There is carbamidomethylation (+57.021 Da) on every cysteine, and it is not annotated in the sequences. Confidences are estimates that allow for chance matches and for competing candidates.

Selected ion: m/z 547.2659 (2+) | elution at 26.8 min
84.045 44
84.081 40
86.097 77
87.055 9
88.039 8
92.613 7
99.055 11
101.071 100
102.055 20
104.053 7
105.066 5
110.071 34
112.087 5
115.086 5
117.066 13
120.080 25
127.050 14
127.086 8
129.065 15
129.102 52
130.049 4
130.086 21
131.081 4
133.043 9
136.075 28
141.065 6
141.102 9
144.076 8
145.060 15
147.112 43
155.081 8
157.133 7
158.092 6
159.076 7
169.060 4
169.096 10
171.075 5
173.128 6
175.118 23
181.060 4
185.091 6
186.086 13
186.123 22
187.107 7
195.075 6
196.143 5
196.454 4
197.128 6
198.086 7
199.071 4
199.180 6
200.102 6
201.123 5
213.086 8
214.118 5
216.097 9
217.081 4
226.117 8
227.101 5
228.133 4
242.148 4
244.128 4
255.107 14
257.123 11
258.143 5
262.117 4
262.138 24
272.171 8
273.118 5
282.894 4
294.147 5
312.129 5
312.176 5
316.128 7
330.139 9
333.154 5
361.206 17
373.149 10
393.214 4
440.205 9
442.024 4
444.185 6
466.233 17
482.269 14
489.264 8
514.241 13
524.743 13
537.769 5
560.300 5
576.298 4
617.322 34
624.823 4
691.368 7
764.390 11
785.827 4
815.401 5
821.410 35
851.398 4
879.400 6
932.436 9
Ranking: {"GSQGFGAQVDK": 0.99}
Elemental formula: C46H72N14O17; Cleavages seen: 9 of 10; Taxon: Sparus aurata; Neutral mass: 1092.517 Da; Order not shown by the fragments: G1-S2
Ion assignments:
ion	m/z
imm Q	101.071
y1-18	129.102
imm Q-17	84.045
y1	147.112
imm K-17	84.081
y8	821.410
y6	617.322
imm F	120.080
y2	262.138
y1-17	130.086
y3	361.206
y9-18^2	466.233
b2	145.060
b2-18	127.050
b3-18	255.107
a2	117.066
y7	764.390
int GAQ	257.123
y9-17	932.436
b4	330.139
imm D	88.039
y4	489.264
b4-18	312.129
int QGF	333.154
y5	560.300
b3	273.118
int GFG	262.117
y2-18	244.128

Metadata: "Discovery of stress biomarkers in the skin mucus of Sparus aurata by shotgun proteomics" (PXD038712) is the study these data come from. The sample was sourced from Sparus aurata. Cleavage enzyme: trypsin. Data acquired on Q Exactive.